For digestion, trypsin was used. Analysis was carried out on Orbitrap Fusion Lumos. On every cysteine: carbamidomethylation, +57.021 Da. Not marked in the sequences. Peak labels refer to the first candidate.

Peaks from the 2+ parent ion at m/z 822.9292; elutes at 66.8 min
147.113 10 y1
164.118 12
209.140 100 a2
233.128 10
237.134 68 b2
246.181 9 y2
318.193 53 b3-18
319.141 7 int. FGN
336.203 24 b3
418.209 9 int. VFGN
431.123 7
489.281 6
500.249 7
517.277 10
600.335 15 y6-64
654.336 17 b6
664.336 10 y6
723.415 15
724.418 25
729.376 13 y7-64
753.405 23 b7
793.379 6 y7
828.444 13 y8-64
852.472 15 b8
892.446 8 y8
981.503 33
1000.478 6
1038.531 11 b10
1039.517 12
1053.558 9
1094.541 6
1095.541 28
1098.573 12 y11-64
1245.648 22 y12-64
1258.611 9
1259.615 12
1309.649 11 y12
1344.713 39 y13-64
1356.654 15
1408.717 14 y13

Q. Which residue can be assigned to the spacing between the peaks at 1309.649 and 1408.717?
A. For a gap of 99.068, the match is valine (V), with residue mass 99.068.

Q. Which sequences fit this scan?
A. HVVFGNVVEGM(ox)DVVK
Conf.: 0.90

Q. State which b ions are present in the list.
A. b2, b3, b6, b7, b8 and b10.

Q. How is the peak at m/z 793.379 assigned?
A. What appears at m/z 793.379 is y7, namely the last 7 residues (EGMDVVK), charge 1+.

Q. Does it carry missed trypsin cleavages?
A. None present.

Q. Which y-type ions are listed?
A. y1, y2, y6, y7, y8, y12 and y13.